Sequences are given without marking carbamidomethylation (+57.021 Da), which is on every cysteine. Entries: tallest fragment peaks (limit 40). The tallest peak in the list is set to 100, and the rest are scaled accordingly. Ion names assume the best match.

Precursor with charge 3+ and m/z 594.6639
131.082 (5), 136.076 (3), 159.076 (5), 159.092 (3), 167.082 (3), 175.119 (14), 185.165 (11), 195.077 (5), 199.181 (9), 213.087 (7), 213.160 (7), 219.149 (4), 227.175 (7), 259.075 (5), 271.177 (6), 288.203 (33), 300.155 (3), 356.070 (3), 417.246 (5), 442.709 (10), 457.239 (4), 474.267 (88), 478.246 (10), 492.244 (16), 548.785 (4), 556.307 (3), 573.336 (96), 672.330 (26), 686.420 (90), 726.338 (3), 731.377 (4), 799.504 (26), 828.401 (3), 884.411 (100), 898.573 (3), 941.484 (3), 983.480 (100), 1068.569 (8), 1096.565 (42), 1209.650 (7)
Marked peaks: 983.480 b_9 | 884.411 b_8 | 573.336 y_5 | 686.420 y_6 | 474.267 y_4 | 1096.565 b_10 | 288.203 y_2 | 799.504 y_7 | 672.330 b_6 | 492.244 b_9++ | 175.119 y_1 | 185.165 internal VI-CO | 442.709 b_8++ | 199.181 internal IL-CO | 1068.569 a_10 | 1209.650 b_11 | 213.160 internal VI | 213.087 internal DP | 227.175 internal IL | 271.177 y_2-NH3 | 417.246 y_3 | 131.082 a_2 | 159.076 b_2 | 548.785 b_10++ | 457.239 y_4-NH3 | 300.155 internal GEL | 556.307 y_5-NH3 | 898.573 y_8
Peptide call: SALREDPDVILVGELR
P(correct): 99%
Calculated monoisotopic mass: 1780.9683 Da
Intensity explained: 94%
From protein: Type IV pilus twitching motility protein PilT (pilT, Q0K742)
Measured neutral mass: 1780.970 Da

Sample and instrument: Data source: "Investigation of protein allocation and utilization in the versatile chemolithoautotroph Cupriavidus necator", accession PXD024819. Biological source: Cupriavidus necator H16. Conditions of this sample: strain: H16 (DSM 428); genome: GCA_000009285.2; material: whole cells; setting: chemostat steady state; medium: minimal medium, ammonium limitation (fructose carbon source); dilution rate: 0.25 per hour. Protein cleavage by trypsin. Run on Q Exactive HF, fragmented with HCD.